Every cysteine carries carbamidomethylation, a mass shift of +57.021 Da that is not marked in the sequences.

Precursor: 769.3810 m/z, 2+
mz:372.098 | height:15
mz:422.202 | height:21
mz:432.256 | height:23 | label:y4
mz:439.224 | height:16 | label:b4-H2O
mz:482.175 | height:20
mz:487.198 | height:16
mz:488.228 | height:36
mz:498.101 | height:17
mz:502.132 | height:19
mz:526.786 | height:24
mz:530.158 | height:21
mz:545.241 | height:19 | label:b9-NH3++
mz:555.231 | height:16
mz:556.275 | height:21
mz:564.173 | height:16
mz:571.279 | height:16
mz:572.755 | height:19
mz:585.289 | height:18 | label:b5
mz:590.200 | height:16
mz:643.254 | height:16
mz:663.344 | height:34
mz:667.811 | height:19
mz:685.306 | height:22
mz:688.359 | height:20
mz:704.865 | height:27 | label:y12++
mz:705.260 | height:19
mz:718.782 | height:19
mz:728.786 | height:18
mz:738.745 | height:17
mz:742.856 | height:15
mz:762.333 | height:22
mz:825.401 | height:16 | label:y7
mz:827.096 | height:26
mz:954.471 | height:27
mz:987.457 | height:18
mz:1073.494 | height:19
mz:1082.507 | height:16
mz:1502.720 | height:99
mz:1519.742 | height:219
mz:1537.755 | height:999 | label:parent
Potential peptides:
  EKAQQQYTEAVSR | 90%
Intensity explained: 54%; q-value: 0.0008; Neutral mass: 1536.747 Da; Order taken from the database: K2-Q5, Y7-E9, A10-R13

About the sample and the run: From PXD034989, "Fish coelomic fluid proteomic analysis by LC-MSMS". The protease used was trypsin. The instrument in this experiment was timsTOF Pro.